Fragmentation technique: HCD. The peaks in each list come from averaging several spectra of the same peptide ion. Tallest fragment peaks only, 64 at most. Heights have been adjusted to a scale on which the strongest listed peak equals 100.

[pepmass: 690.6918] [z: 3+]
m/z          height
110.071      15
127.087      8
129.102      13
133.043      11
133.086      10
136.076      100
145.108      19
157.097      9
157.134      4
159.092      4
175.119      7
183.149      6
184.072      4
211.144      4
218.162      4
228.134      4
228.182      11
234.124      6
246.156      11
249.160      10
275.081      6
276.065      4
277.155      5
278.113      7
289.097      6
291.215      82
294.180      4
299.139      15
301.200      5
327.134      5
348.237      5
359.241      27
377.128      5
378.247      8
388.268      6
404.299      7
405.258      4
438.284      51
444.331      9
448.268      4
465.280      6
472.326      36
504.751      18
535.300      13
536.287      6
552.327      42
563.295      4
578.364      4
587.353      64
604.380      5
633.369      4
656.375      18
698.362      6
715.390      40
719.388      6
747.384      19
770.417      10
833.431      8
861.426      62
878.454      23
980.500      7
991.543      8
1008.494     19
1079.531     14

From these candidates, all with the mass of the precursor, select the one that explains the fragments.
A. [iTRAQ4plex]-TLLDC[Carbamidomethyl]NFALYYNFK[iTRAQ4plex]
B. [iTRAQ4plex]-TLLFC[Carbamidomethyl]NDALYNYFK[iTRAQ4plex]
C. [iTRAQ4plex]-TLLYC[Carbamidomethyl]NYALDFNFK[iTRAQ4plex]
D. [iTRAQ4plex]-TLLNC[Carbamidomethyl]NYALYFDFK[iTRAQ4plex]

A, i.e. [iTRAQ4plex]-TLLDC[Carbamidomethyl]NFALYYNFK[iTRAQ4plex]. b and y ions matched to peaks: 14 for A, 10 for B, 6 for C and 6 for D.

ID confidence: 0.99
Labelled peaks: 291.215 [y1] | 438.284 [y2] | 552.327 [y3] | 715.390 [y4] | 878.454 [y5] | 991.543 [y6] | 246.156 [b1] | 359.241 [b2] | 472.326 [b3] | 587.353 [b4] | 747.384 [b5] | 861.426 [b6] | 1008.494 [b7] | 1079.531 [b8] | 535.300 [y3-NH3] | 698.362 [y4-NH3] | 218.162 [a1] | 444.331 [a3] | 719.388 [a5] | 833.431 [a6] | 980.500 [a7] | 249.160 [LY-CO internal] | 275.081 [C[Carbamidomethyl]N internal] | 276.065 [DC[Carbamidomethyl] internal] | 277.155 [LY internal] | 278.113 [YN internal] | 299.139 [YY-CO internal] | 327.134 [YY internal] | 133.043 [imm(C(cam))] | 136.076 [imm(Y)] | 145.108 [tag ion]